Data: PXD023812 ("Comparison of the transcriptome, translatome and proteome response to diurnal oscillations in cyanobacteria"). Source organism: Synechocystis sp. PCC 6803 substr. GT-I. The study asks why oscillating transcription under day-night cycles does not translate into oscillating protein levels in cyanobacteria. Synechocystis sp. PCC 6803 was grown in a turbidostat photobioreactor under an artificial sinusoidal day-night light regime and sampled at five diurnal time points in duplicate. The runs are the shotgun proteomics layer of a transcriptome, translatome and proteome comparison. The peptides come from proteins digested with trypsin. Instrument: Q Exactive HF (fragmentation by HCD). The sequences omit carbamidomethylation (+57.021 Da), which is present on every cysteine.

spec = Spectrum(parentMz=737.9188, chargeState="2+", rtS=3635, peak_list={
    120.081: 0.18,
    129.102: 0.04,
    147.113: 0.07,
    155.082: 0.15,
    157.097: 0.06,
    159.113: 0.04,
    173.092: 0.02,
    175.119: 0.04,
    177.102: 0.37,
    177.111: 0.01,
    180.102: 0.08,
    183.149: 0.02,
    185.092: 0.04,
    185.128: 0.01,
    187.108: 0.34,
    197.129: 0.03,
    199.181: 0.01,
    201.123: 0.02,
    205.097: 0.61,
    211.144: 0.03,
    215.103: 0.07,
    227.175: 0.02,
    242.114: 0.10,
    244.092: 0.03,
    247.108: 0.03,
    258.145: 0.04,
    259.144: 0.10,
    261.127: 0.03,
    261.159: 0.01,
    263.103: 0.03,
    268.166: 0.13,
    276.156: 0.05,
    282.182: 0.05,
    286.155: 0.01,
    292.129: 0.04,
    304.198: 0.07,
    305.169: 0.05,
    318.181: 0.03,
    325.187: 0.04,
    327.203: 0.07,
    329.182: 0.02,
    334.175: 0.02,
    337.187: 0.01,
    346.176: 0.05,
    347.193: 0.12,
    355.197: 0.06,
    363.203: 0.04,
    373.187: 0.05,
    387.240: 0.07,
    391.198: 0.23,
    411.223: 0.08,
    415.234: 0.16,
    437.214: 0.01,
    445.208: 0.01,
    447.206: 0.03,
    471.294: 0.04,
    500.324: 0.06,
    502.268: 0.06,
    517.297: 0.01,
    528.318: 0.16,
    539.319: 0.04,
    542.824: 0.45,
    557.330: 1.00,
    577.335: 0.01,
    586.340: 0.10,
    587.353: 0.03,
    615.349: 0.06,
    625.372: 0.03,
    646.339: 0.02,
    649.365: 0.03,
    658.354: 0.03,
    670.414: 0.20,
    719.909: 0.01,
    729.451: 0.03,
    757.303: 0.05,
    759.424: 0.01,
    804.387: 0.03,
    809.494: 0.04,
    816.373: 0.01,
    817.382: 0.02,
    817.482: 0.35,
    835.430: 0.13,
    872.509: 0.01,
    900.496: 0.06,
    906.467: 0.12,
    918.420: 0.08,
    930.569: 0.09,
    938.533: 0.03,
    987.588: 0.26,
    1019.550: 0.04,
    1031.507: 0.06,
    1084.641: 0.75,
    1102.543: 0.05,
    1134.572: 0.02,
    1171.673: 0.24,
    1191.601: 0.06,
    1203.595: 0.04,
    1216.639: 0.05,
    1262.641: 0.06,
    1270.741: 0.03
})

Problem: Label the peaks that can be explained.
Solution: 147.113 (y1), 276.156 (y2), 347.193 (y3), 557.330 (y5), 670.414 (y6), 817.482 (y7), 930.569 (y8), 987.588 (y9), 1084.641 (y10), 542.824 (y10²⁺), 1171.673 (y11), 586.340 (y11²⁺), 1270.741 (y12), 205.097 (b2), 391.198 (b4), 658.354 (b7), 129.102 (y1-H2O), 258.145 (y2-H2O), 329.182 (y3-H2O), 539.319 (y5-H2O), 577.335 (y11-H2O²⁺), 286.155 (b3-H2O), 373.187 (b4-H2O), 900.496 (b9-H2O), 177.102 (a2), 363.203 (a4), 155.082 (PG internal), 157.097 (SP-CO internal), 159.113 (VS-CO internal), 183.149 (IP-CO internal), 185.092 (SP internal), 185.128 (IA internal), 187.108 (VS internal), 211.144 (IP internal), 242.114 (SPG internal), 261.159 (LF internal), 268.166 (PGL internal), 282.182 (PIA internal), 318.181 (GLF internal), 334.175 (FVS internal), 355.197 (SPGL internal), 411.223 (PIAE internal), 415.234 (PGLF internal), 471.294 (LFIP internal), 528.318 (PGLFI internal), 625.372 (PGLFIP internal), 120.081 (F immonium)

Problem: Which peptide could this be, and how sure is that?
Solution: GFVSPGLFIPIAEK (99%)
Likely also present: DVAGDLAGEVLFDR, 2+, precursor 738.87. Ions: 175.119 (y1), 215.103 (b2), 437.214 (y3), 649.365 (y5), 835.430 (y7), 906.467 (y8), 1019.550 (y9), 1191.601 (y11), 1262.641 (y12)